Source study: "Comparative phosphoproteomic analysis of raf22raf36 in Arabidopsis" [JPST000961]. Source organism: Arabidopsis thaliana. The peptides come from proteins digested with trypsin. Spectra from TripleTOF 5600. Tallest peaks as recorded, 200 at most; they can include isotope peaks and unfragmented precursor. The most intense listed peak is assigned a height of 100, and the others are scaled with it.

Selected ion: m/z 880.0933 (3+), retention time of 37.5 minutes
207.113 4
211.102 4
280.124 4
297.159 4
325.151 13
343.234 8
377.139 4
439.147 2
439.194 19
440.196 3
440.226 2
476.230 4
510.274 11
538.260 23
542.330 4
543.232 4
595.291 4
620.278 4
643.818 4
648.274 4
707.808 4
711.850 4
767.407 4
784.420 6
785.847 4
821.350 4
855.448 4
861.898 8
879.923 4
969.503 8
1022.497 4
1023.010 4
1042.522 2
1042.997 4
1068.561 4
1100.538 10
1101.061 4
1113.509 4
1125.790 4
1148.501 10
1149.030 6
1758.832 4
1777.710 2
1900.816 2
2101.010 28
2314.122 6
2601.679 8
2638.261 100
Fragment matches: 343.234 y3 +PVK, 542.330 y5 +QA, 784.420 y7 +NQ, 969.503 y9 +NA, 1022.497 y18(2+), 2101.010 y19 +G, 1100.538 y20(2+) +V, 2314.122 y21 +N, 325.151 b3 +[-17.0265]-QNV, 439.194 b4 +N, 538.260 b5 +V, 595.291 b6 +G, 785.847 b14(2+), 767.407 y7-17, 297.159 a3, 2638.261 parent, 440.196 b4 iso1
Hits: {"[-17.0265]-QNVNVGSEINHEHEVNANQQAPVK": 0.90}
Modified residues: cyclisation to pyroglutamate on the N-terminus | Calculated mass: 2637.2532 Da | Intensity explained: 64% | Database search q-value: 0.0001